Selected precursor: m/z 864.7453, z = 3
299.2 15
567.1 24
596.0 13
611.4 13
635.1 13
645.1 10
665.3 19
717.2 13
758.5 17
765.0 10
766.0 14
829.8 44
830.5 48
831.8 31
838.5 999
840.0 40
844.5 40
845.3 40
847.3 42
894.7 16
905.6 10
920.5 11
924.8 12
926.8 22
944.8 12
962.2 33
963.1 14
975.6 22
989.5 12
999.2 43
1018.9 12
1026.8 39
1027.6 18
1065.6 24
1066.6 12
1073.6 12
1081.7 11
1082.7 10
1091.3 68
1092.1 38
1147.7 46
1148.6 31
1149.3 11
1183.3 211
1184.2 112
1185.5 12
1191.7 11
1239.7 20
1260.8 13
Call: VQALEEANNDLENKIQD[Carbamidomethyl]WYDK, probability 15%; VQALEEANNDLENKIQDWYD[Carbamidomethyl]K, probability 10%; VQALEEANNDLE[Carbamidomethyl]NKIQDWYDK, probability 5%; another sequence or form, probability 70%
Precursor neutral mass: 2591.214 Da
Marked peaks (first sequence):
926.8 y14++
962.2 y15++ +A
1026.8 y16++ +E
1091.3 y17++ +E
1147.7 y18++ +L
1183.3 y19++ +A
831.8 y20+++ +Q
838.5 b8-NH3

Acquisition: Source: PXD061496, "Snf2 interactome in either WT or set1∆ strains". The sample is from Saccharomyces cerevisiae. Sample conditions: material: Snf2-GFP affinity purification; extract: GFP nanobody pull-down, in-gel trypsin digest. enzyme=trypsin. Spectra from Orbitrap Fusion. Fragment tolerance: 0.5 m/z.